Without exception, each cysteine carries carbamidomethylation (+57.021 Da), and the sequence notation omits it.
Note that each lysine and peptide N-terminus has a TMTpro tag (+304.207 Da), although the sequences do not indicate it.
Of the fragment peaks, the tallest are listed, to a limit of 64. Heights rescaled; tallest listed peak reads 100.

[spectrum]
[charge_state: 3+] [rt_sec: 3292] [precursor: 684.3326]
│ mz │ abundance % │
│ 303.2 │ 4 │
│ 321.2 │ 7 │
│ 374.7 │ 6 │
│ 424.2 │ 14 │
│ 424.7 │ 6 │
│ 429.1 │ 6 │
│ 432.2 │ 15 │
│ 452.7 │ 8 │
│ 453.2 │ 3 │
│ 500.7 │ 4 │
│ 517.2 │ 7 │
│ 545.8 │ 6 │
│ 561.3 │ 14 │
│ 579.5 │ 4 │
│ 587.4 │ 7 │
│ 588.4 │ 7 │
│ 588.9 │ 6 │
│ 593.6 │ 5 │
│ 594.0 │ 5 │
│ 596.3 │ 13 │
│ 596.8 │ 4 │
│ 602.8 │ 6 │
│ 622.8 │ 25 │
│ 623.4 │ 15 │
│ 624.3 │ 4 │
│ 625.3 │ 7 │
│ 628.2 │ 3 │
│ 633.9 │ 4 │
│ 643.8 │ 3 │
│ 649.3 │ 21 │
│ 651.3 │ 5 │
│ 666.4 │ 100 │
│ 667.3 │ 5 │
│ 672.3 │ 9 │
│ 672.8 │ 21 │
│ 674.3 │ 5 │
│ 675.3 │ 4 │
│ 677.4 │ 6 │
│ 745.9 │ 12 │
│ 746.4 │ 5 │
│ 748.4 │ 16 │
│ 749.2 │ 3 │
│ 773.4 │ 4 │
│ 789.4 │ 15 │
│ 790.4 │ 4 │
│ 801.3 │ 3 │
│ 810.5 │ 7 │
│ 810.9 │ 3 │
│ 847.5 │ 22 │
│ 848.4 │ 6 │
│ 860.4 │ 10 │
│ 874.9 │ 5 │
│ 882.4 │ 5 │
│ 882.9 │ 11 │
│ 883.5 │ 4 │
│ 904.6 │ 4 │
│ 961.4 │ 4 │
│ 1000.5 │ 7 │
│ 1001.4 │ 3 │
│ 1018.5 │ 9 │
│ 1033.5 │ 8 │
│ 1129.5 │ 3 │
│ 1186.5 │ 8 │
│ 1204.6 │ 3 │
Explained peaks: 303.2 y_2; 432.2 y_3; 561.3 y_4; 674.3 y_5; 789.4 y_6; 860.4 y_7; 961.4 y_8; 1018.5 y_9; 1204.6 y_11; 602.8 y_11++; 677.4 b_4; 748.4 b_5; 847.5 b_6; 424.2 b_6++; 904.6 b_7; 1033.5 b_8; 545.8 b_9++; 596.3 b_10++; 745.9 b_13++; 810.5 b_14++; 874.9 b_15++; 1000.5 y_9-H2O; 1129.5 y_10-H2O; 1186.5 y_11-H2O; 622.8 b_11-H2O++; 649.3 a_4; 749.2 b_5 isotope; 790.4 y_6 isotope; 848.4 b_6 isotope; 1001.4 y_9-H2O isotope
First choice: DGAEAVGEGTADLEEQR
Confidence: 99%
Lower-ranked matches: none
Modifications: only the fixed ones; Elemental formula: C77[13C]7H136N22[15N]2O35; Explained intensity: 48%; Bonds covered: 12 of 16; From protein: Superfamily II DNA and RNA helicase (KY5_6042, A0A291QGX1); Order taken from the database: D1-E4, Q16-R17

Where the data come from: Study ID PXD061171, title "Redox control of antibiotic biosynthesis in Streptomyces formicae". The sample was sourced from Streptomyces formicae. Sample conditions: material: whole-cell biomass; medium: SFM agar; time: 5 days growth. Enzymatic digestion was performed using trypsin. MS2 spectra: CID, acquired on Orbitrap Eclipse. Low-resolution MS/MS; allow 0.5 m/z on fragment masses.